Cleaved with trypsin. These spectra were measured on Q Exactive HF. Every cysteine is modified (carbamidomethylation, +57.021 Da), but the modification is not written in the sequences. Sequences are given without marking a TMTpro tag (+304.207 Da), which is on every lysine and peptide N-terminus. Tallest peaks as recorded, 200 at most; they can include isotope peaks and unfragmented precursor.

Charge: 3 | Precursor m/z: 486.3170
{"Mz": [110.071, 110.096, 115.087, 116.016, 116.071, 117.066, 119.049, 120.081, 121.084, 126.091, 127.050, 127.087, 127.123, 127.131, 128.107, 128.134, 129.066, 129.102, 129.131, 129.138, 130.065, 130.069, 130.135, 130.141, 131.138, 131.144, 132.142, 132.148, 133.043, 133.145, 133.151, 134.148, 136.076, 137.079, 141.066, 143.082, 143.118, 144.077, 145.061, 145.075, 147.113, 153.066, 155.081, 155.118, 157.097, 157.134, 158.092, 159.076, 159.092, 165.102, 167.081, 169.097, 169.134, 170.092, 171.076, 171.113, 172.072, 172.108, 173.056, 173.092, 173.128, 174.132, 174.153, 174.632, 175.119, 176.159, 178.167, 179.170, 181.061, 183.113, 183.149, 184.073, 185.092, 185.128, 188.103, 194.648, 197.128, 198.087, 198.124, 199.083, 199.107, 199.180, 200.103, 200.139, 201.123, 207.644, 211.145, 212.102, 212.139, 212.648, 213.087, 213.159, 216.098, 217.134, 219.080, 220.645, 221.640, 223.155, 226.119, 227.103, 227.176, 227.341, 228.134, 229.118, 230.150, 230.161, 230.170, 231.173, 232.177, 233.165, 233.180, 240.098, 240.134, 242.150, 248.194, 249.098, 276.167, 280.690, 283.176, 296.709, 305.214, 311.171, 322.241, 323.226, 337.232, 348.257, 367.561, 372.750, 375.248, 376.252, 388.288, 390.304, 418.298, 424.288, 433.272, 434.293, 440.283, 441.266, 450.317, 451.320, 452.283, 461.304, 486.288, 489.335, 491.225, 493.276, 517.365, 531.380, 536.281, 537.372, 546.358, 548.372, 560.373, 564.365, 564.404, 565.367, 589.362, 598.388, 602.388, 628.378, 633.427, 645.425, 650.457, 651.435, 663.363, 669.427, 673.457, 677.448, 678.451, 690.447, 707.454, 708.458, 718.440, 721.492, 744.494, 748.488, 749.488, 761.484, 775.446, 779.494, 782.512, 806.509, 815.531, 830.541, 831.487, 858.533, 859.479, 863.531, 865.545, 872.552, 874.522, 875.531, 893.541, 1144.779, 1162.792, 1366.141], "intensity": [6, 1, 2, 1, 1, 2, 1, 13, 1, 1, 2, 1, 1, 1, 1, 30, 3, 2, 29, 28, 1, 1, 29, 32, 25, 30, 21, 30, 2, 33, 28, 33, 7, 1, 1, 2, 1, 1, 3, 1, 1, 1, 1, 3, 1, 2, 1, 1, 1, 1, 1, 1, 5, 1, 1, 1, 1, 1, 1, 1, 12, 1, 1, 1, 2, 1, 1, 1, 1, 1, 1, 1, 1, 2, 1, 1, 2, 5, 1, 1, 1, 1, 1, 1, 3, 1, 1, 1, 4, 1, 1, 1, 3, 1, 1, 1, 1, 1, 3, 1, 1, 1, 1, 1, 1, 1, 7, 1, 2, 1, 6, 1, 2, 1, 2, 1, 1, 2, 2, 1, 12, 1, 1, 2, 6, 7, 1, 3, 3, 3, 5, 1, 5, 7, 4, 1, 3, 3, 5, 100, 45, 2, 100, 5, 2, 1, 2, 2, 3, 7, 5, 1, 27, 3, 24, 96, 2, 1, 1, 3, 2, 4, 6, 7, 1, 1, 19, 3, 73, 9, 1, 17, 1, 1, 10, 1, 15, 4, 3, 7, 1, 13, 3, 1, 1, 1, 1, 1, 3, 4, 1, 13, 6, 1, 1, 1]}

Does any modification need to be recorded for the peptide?
No, none to report.

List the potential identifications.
{"FLLAGSLK": 0.99}

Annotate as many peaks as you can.
y(1) = 451.32; b(2) = 565.37; b(3) = 678.45; b(1) = 452.28; reporter = 133.15; reporter = 134.15; reporter = 130.14; reporter = 128.13; reporter = 132.15; reporter = 131.14; reporter = 129.13; reporter = 130.14; reporter = 129.14; reporter = 133.15; reporter = 131.14; y(2) = 564.40; reporter = 132.14; y(4) = 708.46; b(4) = 749.49; b(5) = 806.51; b(6)-H2O = 875.53; immonium F = 120.08; int(SL-CO) = 173.13; tag ion = 305.21; y(4)-H2O = 690.45; a(2) = 537.37; y(3) = 651.44; y(5) = 779.49; a(1) = 424.29; b(6) = 893.54; a(3) = 650.46; int(AGS-H2O) = 198.09; y(5)-H2O = 761.48; int(AG) = 129.07; int(AGS) = 216.10; a(6) = 865.55; int(SL) = 201.12; int(GS) = 145.06; int(LA-CO) = 157.13; int(LA) = 185.13; int(GS-CO) = 117.07; y(3)-H2O = 633.43; int(GS-H2O) = 127.05; y(1)-NH3 = 434.29; int(LAG) = 242.15; a(4) = 721.49; int(SL-H2O) = 183.11; int(SL-CO) M+1 = 174.13; immonium F M+1 = 121.08; reporter = 127.13; int(LL-CO) = 199.18; int(LL) = 227.18; reporter = 127.12

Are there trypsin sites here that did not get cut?
No.